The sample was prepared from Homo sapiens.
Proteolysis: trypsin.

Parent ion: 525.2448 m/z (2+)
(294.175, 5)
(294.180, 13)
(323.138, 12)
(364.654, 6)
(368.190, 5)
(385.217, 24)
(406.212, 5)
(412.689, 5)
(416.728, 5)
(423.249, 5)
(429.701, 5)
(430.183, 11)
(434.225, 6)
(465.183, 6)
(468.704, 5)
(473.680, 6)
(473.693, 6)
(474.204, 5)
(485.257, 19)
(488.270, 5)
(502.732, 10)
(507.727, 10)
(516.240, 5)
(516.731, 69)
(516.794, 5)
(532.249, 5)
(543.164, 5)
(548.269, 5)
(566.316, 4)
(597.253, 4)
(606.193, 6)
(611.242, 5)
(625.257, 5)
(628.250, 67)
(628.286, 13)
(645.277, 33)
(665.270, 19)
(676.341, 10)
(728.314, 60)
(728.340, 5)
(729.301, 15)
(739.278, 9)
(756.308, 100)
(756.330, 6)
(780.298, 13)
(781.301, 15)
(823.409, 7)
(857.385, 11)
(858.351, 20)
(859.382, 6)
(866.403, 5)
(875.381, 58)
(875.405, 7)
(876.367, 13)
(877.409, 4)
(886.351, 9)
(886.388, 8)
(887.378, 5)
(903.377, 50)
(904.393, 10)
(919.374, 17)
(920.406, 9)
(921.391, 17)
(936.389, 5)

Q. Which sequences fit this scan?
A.
  LRDY(ph)QFK, probability 99%

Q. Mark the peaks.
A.
- y2, 294.180
- b3-NH3, 368.190
- b3, 385.217
- y6++, 468.704
- precursor-H2O++, 516.240
- precursor-NH3++, 516.731
- b4, 628.250
- y4, 665.270
- a5, 728.314
- b5-NH3, 739.278
- b5, 756.308
- y5, 780.298
- a6, 875.381
- b6-NH3, 886.351
- b6, 903.377
- y6-NH3, 919.374

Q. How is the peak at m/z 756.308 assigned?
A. The ion observed at m/z 756.308 is b5. It represents the first 5 residues (LRDYQ), charge 1+.